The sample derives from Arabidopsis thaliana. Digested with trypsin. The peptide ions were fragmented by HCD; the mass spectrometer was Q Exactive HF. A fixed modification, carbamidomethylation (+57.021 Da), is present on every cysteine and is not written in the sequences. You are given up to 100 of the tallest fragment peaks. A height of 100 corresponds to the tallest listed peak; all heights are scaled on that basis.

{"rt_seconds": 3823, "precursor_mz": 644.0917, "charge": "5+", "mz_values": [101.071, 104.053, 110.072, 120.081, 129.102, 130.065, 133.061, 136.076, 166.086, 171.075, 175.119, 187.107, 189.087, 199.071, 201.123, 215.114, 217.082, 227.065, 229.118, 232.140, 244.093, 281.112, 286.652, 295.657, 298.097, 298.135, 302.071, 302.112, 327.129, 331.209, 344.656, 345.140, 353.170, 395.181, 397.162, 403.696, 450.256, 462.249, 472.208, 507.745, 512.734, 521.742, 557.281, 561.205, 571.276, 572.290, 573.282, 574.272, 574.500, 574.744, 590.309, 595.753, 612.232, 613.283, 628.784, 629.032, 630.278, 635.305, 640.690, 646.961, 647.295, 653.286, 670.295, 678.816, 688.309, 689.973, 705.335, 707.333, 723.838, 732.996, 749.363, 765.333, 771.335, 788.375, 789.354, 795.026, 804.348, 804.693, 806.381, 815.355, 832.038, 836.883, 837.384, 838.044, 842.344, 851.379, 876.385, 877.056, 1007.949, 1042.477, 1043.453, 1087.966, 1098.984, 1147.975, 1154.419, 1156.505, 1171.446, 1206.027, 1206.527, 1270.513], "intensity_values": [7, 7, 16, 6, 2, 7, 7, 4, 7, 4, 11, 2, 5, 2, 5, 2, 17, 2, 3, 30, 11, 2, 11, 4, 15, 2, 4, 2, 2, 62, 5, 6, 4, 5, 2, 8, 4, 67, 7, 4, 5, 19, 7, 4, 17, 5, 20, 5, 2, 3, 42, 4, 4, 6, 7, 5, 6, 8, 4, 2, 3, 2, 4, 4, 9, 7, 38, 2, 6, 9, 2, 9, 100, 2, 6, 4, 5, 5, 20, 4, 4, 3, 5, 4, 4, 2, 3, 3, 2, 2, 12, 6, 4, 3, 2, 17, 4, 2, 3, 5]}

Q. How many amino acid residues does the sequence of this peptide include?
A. Number of residues: 28.

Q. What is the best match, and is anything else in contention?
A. HCFGKPSEVVQSNTEHTEEDVTDQMVGR
Assignment confidence: almost certain

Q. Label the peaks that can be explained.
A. 101.071 is immonium Q, 104.053 is immonium M, 110.072 is immonium H, 120.081 is immonium F, 175.119 is y_1, 189.087 is int(SE-CO), 199.071 is int(SE-H2O), 201.123 is int(VT), 215.114 is y_2-NH3, 217.082 is int(SE), 229.118 is int(EV), 232.140 is y_2, 244.093 is int(DQ), 295.657 is y_5(2+), 298.097 is b_2, 327.129 is int(NTE-H2O), 331.209 is y_3, 344.656 is y_6-NH3(2+), 345.140 is int(NTE), 353.170 is y_6(2+), 395.181 is y_7-NH3(2+), 403.696 is y_7(2+), 462.249 is y_4, 472.208 is b_8(2+), 512.734 is b_9-H2O(2+), 521.742 is b_9(2+), 571.276 is b_10(2+), 573.282 is y_5-NH3, 590.309 is y_5, 613.283 is b_16(3+), 630.278 is b_5, 635.305 is b_11(2+), 640.690 is p-NH3(5+), 646.961 is b_17(3+), 647.295 is b_17(3+) iso1, 678.816 is b_12(2+), 688.309 is y_6-NH3, 689.973 is b_18(3+), 705.335 is y_6, 732.996 is b_19(3+), 771.335 is b_20(3+), 788.375 is y_7-H2O, 789.354 is y_7-NH3, 804.348 is b_21(3+), 806.381 is y_7, 838.044 is b_22(3+), 876.385 is b_23(3+), 1042.477 is b_9, 1098.984 is b_19(2+), 1147.975 is b_20-NH3(2+), 1156.505 is b_20(2+), 1206.027 is b_21(2+), 1206.527 is b_21(2+) iso1

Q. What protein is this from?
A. Mal d 1-associated protein (At2g35900, Q9SJ60), residues 66 to 93; the same sequence is also encoded elsewhere (other genes: 1).

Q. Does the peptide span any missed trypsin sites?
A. No missed cleavages.